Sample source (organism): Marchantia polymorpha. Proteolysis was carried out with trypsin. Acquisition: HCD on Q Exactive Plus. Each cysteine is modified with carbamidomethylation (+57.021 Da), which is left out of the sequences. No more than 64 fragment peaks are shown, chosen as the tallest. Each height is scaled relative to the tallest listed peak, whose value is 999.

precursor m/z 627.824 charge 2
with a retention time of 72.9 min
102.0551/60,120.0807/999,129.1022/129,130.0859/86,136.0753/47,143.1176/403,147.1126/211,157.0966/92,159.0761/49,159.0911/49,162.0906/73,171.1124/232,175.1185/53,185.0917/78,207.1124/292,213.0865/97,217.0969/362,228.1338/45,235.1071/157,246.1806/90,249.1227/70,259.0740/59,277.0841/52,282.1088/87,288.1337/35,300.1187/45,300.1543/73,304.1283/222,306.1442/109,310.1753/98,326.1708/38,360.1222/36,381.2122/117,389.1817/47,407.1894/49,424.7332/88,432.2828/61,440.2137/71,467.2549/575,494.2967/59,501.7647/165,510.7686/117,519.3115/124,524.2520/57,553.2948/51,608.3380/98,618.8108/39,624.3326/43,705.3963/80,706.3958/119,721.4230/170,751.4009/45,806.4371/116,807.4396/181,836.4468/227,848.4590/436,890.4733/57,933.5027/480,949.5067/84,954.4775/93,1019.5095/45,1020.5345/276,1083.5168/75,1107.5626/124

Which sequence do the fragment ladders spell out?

Precursor record: m/z 627.824 | charge 2+ | neutral mass 1253.633 Da.

y-ion series, C-terminus onward, starting at 19.018 (water plus a proton):
y1 147.1126: +128.0948 = K
y2 310.1753: +163.0627 = Y
y3 381.2122: +71.0369 = A
y4 494.2967: +113.0845 = L/I
y5 608.3380: +114.0413 = N
y6 721.4230: +113.0850 = L/I
y7 836.4468: +115.0238 = D
y8 933.5027: +97.0559 = P
y9 1020.5345: +87.0318 = S
y10 1107.5626: +87.0281 = S
Last y ion to MH+: 147.08 = F

The assignment is FSSPDLNIAYK, and calculation gives its mass as 1253.629 Da. The mass differences alone cannot distinguish L from I.

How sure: 99%
Assignments: F immonium (120.0807) | y1-H2O (129.1022) | y1-NH3 (130.0859) | Y immonium (136.0753) | y1 (147.1126) | internal SP-CO (157.0966) | internal SP (185.0917) | a2 (207.1124) | internal PD (213.0865) | b2-H2O (217.0969) | internal LN (228.1338) | b2 (235.1071) | internal SPD-H2O (282.1088) | internal SPD (300.1187) | b3-H2O (304.1283) | y2 (310.1753) | internal PDL (326.1708) | y3 (381.2122) | internal PDLN (440.2137) | y8^2+ (467.2549) | y4 (494.2967) | y9-H2O^2+ (501.7647) | y9^2+ (510.7686) | internal PDLNI (553.2948) | y5 (608.3380) | precursor-H2O^2+ (618.8108) | internal PDLNIA (624.3326) | y6 (721.4230) | y7 (836.4468) | y8 (933.5027) | y9 (1020.5345) | y10 (1107.5626)